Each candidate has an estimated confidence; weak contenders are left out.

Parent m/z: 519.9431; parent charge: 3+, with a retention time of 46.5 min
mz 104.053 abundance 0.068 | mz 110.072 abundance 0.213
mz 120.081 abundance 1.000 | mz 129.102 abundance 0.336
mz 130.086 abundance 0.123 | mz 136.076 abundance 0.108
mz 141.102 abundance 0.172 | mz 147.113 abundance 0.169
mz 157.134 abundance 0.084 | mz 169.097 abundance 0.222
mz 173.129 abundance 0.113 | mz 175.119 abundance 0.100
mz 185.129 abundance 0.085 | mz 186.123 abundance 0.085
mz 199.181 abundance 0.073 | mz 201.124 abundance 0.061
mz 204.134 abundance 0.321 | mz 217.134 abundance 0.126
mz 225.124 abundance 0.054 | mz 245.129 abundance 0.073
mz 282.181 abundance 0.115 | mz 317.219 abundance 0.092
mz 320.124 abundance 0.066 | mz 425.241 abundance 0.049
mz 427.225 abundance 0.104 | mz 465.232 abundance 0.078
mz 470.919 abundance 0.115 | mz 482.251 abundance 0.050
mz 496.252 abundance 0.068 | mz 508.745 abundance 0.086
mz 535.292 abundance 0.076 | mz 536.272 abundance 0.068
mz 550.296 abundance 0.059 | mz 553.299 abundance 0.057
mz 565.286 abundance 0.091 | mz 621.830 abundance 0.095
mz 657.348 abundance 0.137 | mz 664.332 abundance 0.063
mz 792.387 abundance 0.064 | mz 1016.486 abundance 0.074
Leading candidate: FPALLSHQESMIGK 99%
Calculated monoisotopic mass: 1556.8021 Da; Precursor error: +3.4 ppm; Share of listed intensity explained: 83%; Cleavages seen: 12 of 13; Source protein: Large ribosomal subunit protein uL1 (RpL10Ab, Q9VTP4); Location: 134-147; Species: Drosophila melanogaster; Neutral mass: 1556.807 Da; Residues whose order the peaks leave open: S10-M11
Fragment ions: 104.053 (immonium M) | 110.072 (immonium H) | 120.081 (immonium F) | 129.102 (y1-H2O) | 130.086 (y1-NH3) | 141.102 (int(PA-CO)) | 147.113 (y1) | 157.134 (int(AL-CO)) | 169.097 (int(PA)) | 173.129 (int(LS-CO)) | 185.129 (int(AL)) | 186.123 (y2-H2O) | 201.124 (int(LS)) | 204.134 (y2) | 217.134 (a2) | 245.129 (b2) | 282.181 (int(PAL)) | 317.219 (y3) | 465.232 (y8 2+) | 470.919 (y13 3+) | 508.745 (y9 2+) | 535.292 (y5) | 565.286 (y10 2+) | 621.830 (y11 2+) | 657.348 (y12 2+) | 664.332 (y6) | 792.387 (y7) | 1016.486 (y9)

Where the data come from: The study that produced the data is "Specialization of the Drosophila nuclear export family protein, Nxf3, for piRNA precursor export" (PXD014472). The sample was sourced from Drosophila melanogaster. The digesting enzyme was trypsin. Which instrument and fragmentation? Q Exactive HF and HCD.